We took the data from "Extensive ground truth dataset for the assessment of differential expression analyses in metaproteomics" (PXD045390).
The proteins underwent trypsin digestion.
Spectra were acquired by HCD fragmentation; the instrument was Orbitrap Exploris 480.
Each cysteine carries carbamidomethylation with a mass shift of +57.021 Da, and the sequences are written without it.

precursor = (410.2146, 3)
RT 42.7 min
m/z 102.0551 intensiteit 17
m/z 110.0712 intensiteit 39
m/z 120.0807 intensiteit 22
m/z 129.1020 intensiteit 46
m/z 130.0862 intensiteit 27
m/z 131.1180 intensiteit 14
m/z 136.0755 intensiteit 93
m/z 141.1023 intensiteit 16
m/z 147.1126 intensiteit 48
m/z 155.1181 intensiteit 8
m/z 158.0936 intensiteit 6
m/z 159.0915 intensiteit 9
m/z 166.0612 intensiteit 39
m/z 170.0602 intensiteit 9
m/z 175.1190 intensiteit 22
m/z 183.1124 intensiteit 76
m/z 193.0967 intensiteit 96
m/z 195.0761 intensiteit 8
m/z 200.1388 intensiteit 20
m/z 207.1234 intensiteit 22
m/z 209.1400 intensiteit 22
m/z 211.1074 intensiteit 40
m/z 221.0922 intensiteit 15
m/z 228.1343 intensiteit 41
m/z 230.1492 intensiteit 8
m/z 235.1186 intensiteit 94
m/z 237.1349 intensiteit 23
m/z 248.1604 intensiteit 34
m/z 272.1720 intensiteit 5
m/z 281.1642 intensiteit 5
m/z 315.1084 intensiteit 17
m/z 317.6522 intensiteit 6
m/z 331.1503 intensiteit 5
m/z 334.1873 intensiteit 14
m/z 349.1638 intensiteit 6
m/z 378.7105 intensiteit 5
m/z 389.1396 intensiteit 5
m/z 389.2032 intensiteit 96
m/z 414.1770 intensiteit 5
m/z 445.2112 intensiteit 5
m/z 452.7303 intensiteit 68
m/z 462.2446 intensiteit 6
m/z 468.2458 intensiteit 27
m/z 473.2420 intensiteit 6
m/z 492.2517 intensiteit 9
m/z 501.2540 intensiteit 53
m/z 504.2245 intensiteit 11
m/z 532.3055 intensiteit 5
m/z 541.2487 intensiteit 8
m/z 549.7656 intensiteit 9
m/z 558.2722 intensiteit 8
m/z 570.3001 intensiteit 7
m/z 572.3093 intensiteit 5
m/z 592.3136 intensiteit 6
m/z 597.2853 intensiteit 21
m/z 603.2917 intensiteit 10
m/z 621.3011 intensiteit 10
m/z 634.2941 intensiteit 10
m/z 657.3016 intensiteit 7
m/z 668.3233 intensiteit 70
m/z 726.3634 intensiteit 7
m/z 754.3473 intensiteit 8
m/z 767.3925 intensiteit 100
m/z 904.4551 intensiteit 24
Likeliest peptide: LNPHVAEGYTK (0.99)
Modified residues: none | Molecular formula: C55H85N15O17 | Theoretical neutral mass: 1227.6248 Da | Error: -2.3 ppm | Intensity explained: 70% | Cleavages seen: 9 of 10 | Precursor neutral mass: 1227.622 Da
Peak labels:
ion	m/z
y1	147.1126
y2	248.1604
y4	468.2458
y5	597.2853
y6	668.3233
y7	767.3925
y8	904.4551
y8^2	452.7303
y9^2	501.2540
y10^2	558.2722
b2	228.1343
b4	462.2446
b5^2	281.1642
y1-H2O	129.1020
y1-NH3	130.0862
y2-H2O	230.1492
y9-H2O^2	492.2517
y10-NH3^2	549.7656
b2-NH3	211.1074
b4-NH3	445.2112
a2	200.1388
GY-CO internal	193.0967
PH-CO internal	207.1234
HV-CO internal	209.1400
GY internal	221.0922
PH internal	235.1186
HV internal	237.1349
PHV internal	334.1873
NPH internal	349.1638
imm. E	102.0551
imm. H	110.0712
imm. Y	136.0755